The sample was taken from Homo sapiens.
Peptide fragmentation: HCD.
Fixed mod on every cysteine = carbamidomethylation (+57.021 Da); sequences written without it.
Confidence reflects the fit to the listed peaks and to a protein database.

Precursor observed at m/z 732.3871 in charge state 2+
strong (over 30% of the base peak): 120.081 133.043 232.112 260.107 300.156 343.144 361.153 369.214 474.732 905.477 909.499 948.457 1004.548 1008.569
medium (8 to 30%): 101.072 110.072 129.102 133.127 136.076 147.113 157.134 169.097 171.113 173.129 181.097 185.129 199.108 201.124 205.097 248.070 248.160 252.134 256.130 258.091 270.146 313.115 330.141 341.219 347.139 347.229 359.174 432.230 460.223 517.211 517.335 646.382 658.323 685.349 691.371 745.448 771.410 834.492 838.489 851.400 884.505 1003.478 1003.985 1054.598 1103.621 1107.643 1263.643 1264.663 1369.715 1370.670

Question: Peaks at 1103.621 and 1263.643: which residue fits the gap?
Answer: The observed gap, 160.022, agrees with the residue mass of cysteine (C) with carbamidomethylation, 160.031.

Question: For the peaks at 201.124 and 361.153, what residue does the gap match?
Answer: Gap: 160.029 | Match: cysteine (C) with carbamidomethylation | Residue mass: 160.031

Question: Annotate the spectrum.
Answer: 147.113 is y1; 248.160 is y2; 347.229 is y3; 517.335 is y5; 646.382 is y6; 745.448 is y7; 905.477 is y8; 1004.548 is y9; 1103.621 is y10; 1263.643 is y11; 201.124 is b2; 361.153 is b3; 460.223 is b4; 129.102 is y1-H2O; 343.144 is b3-H2O; 173.129 is a2; 432.230 is a4; 300.156 is int EGI; 347.139 is int SCV; 359.174 is int CVV; 133.043 is imm. C(cam)

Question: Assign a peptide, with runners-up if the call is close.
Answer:
* LSCVVCVEGIVTK (confidence 99%)

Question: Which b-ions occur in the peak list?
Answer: b2, b3 and b4.